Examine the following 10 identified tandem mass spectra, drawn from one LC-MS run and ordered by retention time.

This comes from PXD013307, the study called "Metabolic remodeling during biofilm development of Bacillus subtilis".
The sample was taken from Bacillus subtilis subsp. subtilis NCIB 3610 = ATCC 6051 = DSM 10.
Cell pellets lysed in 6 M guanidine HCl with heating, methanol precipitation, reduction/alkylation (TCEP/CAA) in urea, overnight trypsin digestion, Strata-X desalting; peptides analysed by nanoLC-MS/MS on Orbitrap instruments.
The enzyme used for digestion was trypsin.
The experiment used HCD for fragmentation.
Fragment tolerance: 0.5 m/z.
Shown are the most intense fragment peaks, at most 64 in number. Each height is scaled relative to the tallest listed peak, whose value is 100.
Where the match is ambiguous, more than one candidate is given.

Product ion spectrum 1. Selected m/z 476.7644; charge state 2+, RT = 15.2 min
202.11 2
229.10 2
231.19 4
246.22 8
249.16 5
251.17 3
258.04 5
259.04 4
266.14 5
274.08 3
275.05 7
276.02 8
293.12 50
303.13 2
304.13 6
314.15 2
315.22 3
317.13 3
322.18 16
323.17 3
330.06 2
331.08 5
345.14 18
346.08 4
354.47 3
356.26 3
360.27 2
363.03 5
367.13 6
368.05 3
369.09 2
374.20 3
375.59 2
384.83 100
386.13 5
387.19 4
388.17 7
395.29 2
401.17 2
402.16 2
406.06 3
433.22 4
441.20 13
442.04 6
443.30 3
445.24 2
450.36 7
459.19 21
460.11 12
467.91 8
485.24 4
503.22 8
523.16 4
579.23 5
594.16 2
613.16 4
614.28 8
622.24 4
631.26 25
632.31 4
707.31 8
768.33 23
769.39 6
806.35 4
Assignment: ALHQEQVK
Reliability: 0.99
Molecular formula: C41H69N13O13
Theoretical neutral mass: 951.5138 Da
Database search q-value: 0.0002
What each peak is: y2-17 = 229.10 | y2 = 246.22 | b3-18 = 304.13 | b3 = 322.18 | y3 = 374.20 | y6^2 = 384.83 | b4-17 = 433.22 | y7^2 = 441.20 | y4-18 = 485.24 | y4 = 503.22 | b5 = 579.23 | y5-17 = 614.28 | y5 = 631.26 | y5 13C = 632.31 | b6 = 707.31 | y6 = 768.33 | y6 13C = 769.39 | b7 = 806.35

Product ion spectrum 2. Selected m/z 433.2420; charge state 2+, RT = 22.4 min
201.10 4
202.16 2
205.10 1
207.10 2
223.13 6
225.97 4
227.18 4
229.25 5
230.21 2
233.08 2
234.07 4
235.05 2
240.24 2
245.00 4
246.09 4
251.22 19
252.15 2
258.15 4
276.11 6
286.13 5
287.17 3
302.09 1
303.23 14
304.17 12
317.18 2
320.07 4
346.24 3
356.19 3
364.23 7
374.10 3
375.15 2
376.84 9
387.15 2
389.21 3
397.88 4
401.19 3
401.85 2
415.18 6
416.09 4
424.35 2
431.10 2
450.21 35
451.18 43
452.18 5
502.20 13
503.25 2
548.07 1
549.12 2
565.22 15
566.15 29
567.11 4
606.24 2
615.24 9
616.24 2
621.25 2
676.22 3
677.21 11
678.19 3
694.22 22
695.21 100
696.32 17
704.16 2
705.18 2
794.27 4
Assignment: LHIPEEK
Reliability: 0.85
Molecular formula: C39H64N10O12
Theoretical neutral mass: 864.4705 Da
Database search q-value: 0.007
What each peak is: a2 = 223.13 | b2 = 251.22 | y2-18 = 258.15 | y2 = 276.11 | b3-18 = 346.24 | b3 = 364.23 | y6^2 = 376.84 | y4 = 502.20 | y4 13C = 503.25 | y5 = 615.24 | y5 13C = 616.24

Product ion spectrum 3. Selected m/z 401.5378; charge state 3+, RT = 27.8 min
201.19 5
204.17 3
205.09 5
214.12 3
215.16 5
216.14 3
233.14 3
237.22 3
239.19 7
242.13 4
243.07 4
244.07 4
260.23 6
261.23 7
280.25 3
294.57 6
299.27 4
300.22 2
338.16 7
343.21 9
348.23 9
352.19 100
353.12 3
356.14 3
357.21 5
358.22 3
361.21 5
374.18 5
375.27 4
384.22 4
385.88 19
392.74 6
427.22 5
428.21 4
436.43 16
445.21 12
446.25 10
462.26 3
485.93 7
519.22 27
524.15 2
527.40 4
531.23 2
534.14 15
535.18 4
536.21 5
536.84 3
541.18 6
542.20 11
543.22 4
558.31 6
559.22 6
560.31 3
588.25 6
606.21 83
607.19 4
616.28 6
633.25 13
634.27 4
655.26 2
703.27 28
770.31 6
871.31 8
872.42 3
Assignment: MTVTHVWSGGK
Reliability: 0.99
Molecular formula: C53H83N15O15S
Theoretical neutral mass: 1201.5914 Da
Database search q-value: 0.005
What each peak is: y2 = 204.17 | b2 = 233.14 | y3 = 261.23 | y4 = 348.23 | y10-18^3 or y10-17^3 = 352.19 | y7^2 = 385.88 | y8^2 = 436.43 | y5 = 534.14 | y5 13C = 535.18 | y6 = 633.25 | y6 13C = 634.27 | y7 = 770.31 | y8 = 871.31 | y8 13C = 872.42

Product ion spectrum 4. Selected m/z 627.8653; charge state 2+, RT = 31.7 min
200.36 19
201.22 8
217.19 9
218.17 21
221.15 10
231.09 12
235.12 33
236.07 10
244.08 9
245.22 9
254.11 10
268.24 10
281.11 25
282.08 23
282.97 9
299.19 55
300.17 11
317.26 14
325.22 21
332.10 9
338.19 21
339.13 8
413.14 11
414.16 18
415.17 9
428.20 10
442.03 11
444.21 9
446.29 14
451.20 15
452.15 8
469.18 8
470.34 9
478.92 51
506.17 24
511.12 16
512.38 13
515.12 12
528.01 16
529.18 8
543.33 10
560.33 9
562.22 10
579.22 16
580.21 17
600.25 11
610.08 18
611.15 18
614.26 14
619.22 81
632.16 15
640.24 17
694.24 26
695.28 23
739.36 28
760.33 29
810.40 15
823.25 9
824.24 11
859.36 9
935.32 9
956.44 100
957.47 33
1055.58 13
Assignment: QAVPVKWEVAK
Reliability: 0.99
Molecular formula: C59H95N15O15
Theoretical neutral mass: 1253.7132 Da
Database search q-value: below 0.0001
What each peak is: y2 = 218.17 | b3-18 = 281.11 | b3 = 299.19 | y3 = 317.26 | y4 = 446.29 | y8^2 = 478.92 | precursor-18^2 = 619.22 | y5 = 632.16 | y6 = 760.33 | y7 = 859.36 | y8 = 956.44 | y8 13C = 957.47 | y9 = 1055.58

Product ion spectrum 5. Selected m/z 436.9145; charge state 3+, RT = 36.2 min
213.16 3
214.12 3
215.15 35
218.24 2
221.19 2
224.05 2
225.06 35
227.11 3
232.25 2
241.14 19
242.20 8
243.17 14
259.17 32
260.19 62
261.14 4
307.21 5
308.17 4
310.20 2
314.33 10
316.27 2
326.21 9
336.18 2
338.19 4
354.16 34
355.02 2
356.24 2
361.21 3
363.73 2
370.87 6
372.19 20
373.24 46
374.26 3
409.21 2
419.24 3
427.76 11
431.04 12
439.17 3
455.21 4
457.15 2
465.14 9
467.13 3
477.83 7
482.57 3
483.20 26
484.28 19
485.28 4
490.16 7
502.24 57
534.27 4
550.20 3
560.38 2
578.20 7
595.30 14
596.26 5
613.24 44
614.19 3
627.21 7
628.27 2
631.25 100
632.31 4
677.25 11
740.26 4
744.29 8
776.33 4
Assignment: QILTILHEEGR
Reliability: 0.90
Molecular formula: C57H97N17O18
Theoretical neutral mass: 1307.7197 Da
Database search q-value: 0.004
What each peak is: y2 = 232.25 | y5^2 = 314.33 | y3 = 361.21 | y6^2 = 370.87 | precursor-18^3 = 431.04 | y8^2 = 477.83 | y4 = 490.16 | y5 = 627.21 | y5 13C = 628.27 | y6 = 740.26

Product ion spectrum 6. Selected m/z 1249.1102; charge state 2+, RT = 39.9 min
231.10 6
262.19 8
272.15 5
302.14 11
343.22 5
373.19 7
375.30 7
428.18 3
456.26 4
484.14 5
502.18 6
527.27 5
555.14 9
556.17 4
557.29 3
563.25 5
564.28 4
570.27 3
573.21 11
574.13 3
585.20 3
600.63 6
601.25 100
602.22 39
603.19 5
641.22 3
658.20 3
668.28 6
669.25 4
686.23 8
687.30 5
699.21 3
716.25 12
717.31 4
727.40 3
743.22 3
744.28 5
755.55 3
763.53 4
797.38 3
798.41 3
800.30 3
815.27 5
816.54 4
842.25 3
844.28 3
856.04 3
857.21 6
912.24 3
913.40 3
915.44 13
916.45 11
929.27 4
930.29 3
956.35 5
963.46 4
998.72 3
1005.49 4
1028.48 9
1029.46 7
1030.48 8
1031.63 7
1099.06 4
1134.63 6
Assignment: TEAAEALENVNLPDDAKDPEISR
Reliability: 0.99
Molecular formula: C104H169N29O42
Theoretical neutral mass: 2496.1980 Da
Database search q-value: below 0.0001
What each peak is: b2 = 231.10 | y2 = 262.19 | b3 = 302.14 | b4 = 373.19 | y3 = 375.30 | b5-18 = 484.14 | b5 = 502.18 | b6-18 = 555.14 | b6-18 13C = 556.17 | b6 = 573.21 | b6 13C = 574.13 | y5 = 601.25 | y5 13C = 602.22 | b7-18 = 668.28 | b7 = 686.23 | y6 = 716.25 | y6 13C = 717.31 | b8-18 = 797.38 | b8 = 815.27 | y8 = 915.44 | b10 = 1028.48 | b10 13C = 1029.46 | y9 = 1030.48 | y9 13C = 1031.63

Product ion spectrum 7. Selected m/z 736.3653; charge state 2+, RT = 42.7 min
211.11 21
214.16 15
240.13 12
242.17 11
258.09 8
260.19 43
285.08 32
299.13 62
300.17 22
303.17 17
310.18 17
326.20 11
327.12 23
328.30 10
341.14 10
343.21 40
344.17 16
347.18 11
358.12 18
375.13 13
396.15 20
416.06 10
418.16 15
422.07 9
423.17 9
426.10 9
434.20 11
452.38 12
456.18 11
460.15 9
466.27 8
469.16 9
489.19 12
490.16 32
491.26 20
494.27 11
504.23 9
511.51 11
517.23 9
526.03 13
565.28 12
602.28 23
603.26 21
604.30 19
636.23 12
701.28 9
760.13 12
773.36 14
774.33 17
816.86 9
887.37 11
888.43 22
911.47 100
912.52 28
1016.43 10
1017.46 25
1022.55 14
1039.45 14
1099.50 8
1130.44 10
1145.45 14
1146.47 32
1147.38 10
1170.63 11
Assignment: YYEENGLIFPAR
Reliability: 0.99
Molecular formula: C69H98N16O20
Theoretical neutral mass: 1470.7143 Da
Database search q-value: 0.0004
What each peak is: a2 = 299.13 | y3-17 = 326.20 | b2 = 327.12 | y3 = 343.21 | b3 = 456.18 | y4 = 490.16 | y7 = 773.36 | y8 = 887.37 | y9 = 1016.43 | y10 = 1145.45

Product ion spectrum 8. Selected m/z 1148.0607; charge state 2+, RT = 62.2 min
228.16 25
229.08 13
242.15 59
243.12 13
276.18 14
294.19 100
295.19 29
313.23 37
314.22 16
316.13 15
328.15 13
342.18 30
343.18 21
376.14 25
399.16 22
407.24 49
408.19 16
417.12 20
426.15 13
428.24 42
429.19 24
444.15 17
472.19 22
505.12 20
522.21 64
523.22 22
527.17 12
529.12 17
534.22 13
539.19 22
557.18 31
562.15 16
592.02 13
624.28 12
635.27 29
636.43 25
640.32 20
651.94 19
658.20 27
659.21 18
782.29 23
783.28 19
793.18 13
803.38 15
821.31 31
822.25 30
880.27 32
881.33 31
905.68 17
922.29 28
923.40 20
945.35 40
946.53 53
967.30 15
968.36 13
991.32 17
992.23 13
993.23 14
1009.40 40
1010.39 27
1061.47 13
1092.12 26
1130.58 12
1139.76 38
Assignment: LKADETYTSPEDYFLDIFK
Reliability: 0.99
Molecular formula: C107H155N21O35
Theoretical neutral mass: 2294.0994 Da
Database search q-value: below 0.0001
What each peak is: b2 = 242.15 | y2-18 = 276.18 | y2 = 294.19 | b3 = 313.23 | y3 = 407.24 | y3 13C = 408.19 | b4 = 428.24 | y4-17 or b9^2 = 505.12 | y4 = 522.21 | y4 13C = 523.22 | a5 = 529.12 | b5-18 = 539.19 | b5 = 557.18 | y5 = 635.27 | b6-18 = 640.32 | b6 = 658.20 | y6 = 782.29 | a7 = 793.18 | b7-18 = 803.38 | b7 = 821.31 | b8 = 922.29 | b8 13C = 923.40 | y7 = 945.35 | b9-18 = 991.32 | b9-18 13C = 992.23 | b9 = 1009.40 | b9 13C = 1010.39

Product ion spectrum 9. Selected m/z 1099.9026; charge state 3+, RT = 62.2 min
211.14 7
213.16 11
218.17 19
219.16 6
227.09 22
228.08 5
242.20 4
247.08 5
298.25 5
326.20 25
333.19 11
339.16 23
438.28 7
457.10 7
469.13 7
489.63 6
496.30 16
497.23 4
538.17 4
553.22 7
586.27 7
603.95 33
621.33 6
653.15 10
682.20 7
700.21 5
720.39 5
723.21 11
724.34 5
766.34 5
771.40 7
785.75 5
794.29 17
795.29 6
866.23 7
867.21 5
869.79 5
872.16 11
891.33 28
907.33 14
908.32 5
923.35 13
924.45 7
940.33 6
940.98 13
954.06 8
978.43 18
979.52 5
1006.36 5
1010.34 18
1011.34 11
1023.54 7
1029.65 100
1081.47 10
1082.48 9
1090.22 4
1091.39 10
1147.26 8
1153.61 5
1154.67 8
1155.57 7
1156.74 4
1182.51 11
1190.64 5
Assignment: LVPEVMEHALALDVPLKVDFASGPSWYDAK
Reliability: 0.99
Molecular formula: C153H233N35O44S
Theoretical neutral mass: 3296.6791 Da
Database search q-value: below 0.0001
What each peak is: b2 = 213.16 | y2 = 218.17 | y3 = 333.19 | y4 = 496.30 | y4 13C = 497.23 | y16^2 = 891.33 | y8 = 923.35 | y8 13C = 924.45 | b18^2 or a9 = 978.43 | b9 = 1006.36 | y9 = 1010.34 | y9 13C = 1011.34 | y28^3 = 1029.65 | y10 = 1081.47 | y20^2 = 1090.22 | y22^2 = 1182.51 | b11 = 1190.64

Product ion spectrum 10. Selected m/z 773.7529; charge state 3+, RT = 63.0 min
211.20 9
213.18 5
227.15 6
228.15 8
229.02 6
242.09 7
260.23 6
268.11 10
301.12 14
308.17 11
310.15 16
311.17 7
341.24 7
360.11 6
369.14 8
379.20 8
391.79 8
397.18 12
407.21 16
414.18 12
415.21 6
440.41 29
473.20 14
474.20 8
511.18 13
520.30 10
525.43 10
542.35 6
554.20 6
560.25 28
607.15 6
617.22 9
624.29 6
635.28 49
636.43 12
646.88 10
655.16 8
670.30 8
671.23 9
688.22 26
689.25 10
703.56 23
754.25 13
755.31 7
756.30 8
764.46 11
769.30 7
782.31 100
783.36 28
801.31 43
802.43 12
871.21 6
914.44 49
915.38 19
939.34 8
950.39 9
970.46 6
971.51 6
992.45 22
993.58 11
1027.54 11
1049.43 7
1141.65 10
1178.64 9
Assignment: HGLVLDFPIGENILLQSYYK
Reliability: 0.99
Molecular formula: C110H167N25O30
Theoretical neutral mass: 2318.2311 Da
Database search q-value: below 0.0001
What each peak is: b3 = 308.17 | y2 = 310.15 | a4 = 379.20 | b7^2 = 391.79 | b4 = 407.21 | b8^2 = 440.41 | y3 = 473.20 | b5 = 520.30 | b10^2 = 525.43 | y4-18 = 542.35 | y4 = 560.25 | b6-18 = 617.22 | b6 = 635.28 | b6 13C = 636.43 | b12^2 = 646.88 | y5-18 = 670.30 | y5-17 = 671.23 | y5 = 688.22 | y5 13C = 689.25 | b13^2 = 703.56 | b7-18 = 764.46 | y13^2 = 769.30 | b7 = 782.31 | y6 = 801.31 | y6 13C = 802.43 | y7 = 914.44 | y7 13C = 915.38 | b9 = 992.45 | b9 13C = 993.58 | y8 = 1027.54 | b10 = 1049.43 | y9 = 1141.65 | b11 = 1178.64